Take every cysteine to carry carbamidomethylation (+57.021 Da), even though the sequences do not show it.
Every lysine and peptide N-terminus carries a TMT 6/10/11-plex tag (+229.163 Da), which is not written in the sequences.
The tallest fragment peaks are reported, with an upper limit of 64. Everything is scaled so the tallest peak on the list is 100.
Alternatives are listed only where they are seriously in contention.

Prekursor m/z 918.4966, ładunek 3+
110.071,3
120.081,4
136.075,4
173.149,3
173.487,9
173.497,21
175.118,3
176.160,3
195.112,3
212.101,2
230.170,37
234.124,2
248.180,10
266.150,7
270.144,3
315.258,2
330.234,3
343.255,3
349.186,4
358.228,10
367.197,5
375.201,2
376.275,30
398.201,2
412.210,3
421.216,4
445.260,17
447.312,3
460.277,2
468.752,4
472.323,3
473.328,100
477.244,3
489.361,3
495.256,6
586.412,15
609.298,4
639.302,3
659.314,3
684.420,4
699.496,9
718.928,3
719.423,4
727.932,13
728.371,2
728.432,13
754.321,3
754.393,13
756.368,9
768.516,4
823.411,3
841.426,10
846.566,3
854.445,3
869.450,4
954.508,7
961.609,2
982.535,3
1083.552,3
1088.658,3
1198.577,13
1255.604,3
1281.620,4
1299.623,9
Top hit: QSPPDSLEDTPPATQNFIIPK
Estimated confidence: 0.99
Chemical formula: C118[13C]8H199N27[15N]2O39
Theoretical neutral mass: 2752.4689 Da
Precursor mass error: -0.3 ppm
Intensity explained: 73%
Bonds covered: 14 of 20
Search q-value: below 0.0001
Precursor neutral mass: 2752.468 Da
Order not fixed by the main ion series: P3-D5, P11-T14, Q15-N16
What each peak is:
110.071,3 [n/a]
120.081,4 [imm(F)]
136.075,4 [n/a]
173.149,3 [n/a]
173.487,9 [n/a]
173.497,21 [n/a]
175.118,3 [n/a]
176.160,3 [n/a]
195.112,3 [internal PP]
212.101,2 [n/a]
230.170,37 [tag ion]
234.124,2 [n/a]
248.180,10 [n/a]
266.150,7 [internal PPA]
270.144,3 [internal PAT]
315.258,2 [n/a]
330.234,3 [a1]
343.255,3 [n/a]
349.186,4 [n/a]
358.228,10 [b1]
367.197,5 [internal TPPA]
375.201,2 [internal NFI]
376.275,30 [y1]
398.201,2 [internal PATQ]
412.210,3 [n/a]
421.216,4 [n/a]
445.260,17 [b2]
447.312,3 [n/a]
460.277,2 [n/a]
468.752,4 [n/a]
472.323,3 [n/a]
473.328,100 [y2]
477.244,3 [n/a]
489.361,3 [n/a]
495.256,6 [internal PPATQ]
586.412,15 [y3]
609.298,4 [internal PPATQN]
639.302,3 [n/a]
659.314,3 [internal PATQNF]
684.420,4 [n/a]
699.496,9 [y4]
718.928,3 [y11-H2O 2+]
719.423,4 [y11-NH3 2+]
727.932,13 [y11 2+]
728.371,2 [n/a]
728.432,13 [y11 2+ 13C]
754.321,3 [n/a]
754.393,13 [b5]
756.368,9 [n/a]
768.516,4 [n/a]
823.411,3 [b6-H2O]
841.426,10 [b6]
846.566,3 [y5]
854.445,3 [n/a]
869.450,4 [n/a]
954.508,7 [b7]
961.609,2 [n/a]
982.535,3 [n/a]
1083.552,3 [b8]
1088.658,3 [y7]
1198.577,13 [b9]
1255.604,3 [n/a]
1281.620,4 [b10-H2O]
1299.623,9 [b10]

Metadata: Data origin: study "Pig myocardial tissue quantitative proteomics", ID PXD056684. The sample material stems from Sus scrofa domesticus. Recorded for this sample: strain: Large White; material: myocardial tissue. The proteins underwent trypsin digestion. Fragmentation: HCD; instrument: Orbitrap Fusion.